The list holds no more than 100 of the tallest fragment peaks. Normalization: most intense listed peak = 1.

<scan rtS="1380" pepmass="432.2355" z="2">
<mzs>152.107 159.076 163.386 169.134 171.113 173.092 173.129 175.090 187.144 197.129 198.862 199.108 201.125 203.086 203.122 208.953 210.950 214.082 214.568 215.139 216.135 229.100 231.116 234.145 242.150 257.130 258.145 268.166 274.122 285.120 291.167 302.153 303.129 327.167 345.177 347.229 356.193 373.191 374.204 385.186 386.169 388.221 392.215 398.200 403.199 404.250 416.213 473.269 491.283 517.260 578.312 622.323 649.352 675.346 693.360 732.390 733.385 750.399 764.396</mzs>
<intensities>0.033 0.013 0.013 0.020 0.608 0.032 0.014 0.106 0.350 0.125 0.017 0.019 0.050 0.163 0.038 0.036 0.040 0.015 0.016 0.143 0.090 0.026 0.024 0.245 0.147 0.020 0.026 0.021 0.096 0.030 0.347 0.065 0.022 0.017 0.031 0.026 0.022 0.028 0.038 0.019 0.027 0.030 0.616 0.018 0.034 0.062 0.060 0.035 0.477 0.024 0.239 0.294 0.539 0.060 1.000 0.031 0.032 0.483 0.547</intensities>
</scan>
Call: VAAMVTGSK
Assignment confidence: 0.99
Modifications: none
Chemical formula: C36H66N10O12S
Monoisotopic mass: 862.4582 Da
Mass error: -2.1 ppm
Bond coverage: 7 of 8
Neutral mass: 862.456 Da
Peak identities:
m/z 159.076: int(TG)
m/z 171.113: b2
m/z 173.129: int(VT-CO)
m/z 175.090: int(AM-CO)
m/z 201.125: int(VT)
m/z 203.086: int(AM)
m/z 203.122: int(MV-CO)
m/z 216.135: y2-H2O
m/z 231.116: int(MV)
m/z 234.145: y2
m/z 242.150: b3
m/z 258.145: int(VTG)
m/z 274.122: int(AAM)
m/z 291.167: y3
m/z 302.153: int(AMV)
m/z 345.177: int(VTGS)
m/z 373.191: b4
m/z 374.204: y4-H2O
m/z 392.215: y4
m/z 403.199: int(AMVT)
m/z 473.269: y5-H2O
m/z 491.283: y5
m/z 622.323: y6
m/z 675.346: y7-H2O
m/z 693.360: y7
m/z 764.396: y8

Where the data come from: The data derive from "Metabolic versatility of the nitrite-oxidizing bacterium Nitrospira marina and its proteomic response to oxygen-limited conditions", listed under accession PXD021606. In terms of species, the sample is from Nitrospira marina Nb-295. Conditions of this sample: strain: Nb-295; material: cells. Cleavage enzyme: trypsin. Which instrument? Q Exactive.